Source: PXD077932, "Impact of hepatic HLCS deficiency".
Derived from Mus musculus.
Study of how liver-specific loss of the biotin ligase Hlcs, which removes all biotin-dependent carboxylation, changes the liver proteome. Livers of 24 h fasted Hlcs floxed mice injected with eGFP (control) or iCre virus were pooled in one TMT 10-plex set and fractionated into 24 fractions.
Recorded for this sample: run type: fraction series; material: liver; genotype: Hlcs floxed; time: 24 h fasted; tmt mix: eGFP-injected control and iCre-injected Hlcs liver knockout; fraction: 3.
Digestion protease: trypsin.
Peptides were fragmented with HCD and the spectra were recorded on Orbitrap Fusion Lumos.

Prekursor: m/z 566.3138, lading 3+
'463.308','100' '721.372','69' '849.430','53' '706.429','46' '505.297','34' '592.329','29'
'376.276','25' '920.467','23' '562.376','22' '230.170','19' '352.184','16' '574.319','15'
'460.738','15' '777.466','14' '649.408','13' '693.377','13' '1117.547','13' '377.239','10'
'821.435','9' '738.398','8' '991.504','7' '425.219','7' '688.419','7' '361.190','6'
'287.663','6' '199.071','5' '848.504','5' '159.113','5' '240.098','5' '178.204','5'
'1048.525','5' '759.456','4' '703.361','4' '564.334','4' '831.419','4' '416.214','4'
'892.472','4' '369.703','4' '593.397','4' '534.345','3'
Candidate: [TMT6plex]-FQSEQAAGSVSK[TMT6plex], 0.99
PTMs: a TMT 6/10/11-plex tag on the N-terminus and a TMT 6/10/11-plex tag on K12
Formula: C68[13C]8H123N17[15N]2O24
Monoisotopic mass: 1695.9197 Da
Precursor error: -0.1 ppm
Matched intensity: 86%
Bonds covered: 11 of 11
From protein: Mitochondrial fission 1 protein (Fis1, Q9CQ92)
Residues: 21-32
Neutral mass: 1695.920 Da
Stretches of unproven order: none
Fragment assignments:
'463.308','100'[y2] '721.372','69'[b4] '849.430','53'[b5] '706.429','46'[y5] '505.297','34'[b2] '592.329','29'[b3]
'376.276','25'[y1] '920.467','23'[b6] '562.376','22'[y3] '230.170','19'[whole tag] '352.184','16'[?] '574.319','15'[b3-H2O]
'460.738','15'[?] '777.466','14'[y6] '649.408','13'[y4] '693.377','13'[a4] '1117.547','13'[b9-H2O] '377.239','10'[b1]
'821.435','9'[a5] '738.398','8'[?] '991.504','7'[b7] '425.219','7'[?] '688.419','7'[y5-H2O] '361.190','6'[?]
'287.663','6'[?] '199.071','5'[?] '848.504','5'[y7] '159.113','5'[?] '240.098','5'[?] '178.204','5'[?]
'1048.525','5'[b8] '759.456','4'[y6-H2O] '703.361','4'[b4-H2O] '564.334','4'[a3] '831.419','4'[b5-H2O] '416.214','4'[?]
'892.472','4'[a6] '369.703','4'[?] '593.397','4'[?] '534.345','3'[?]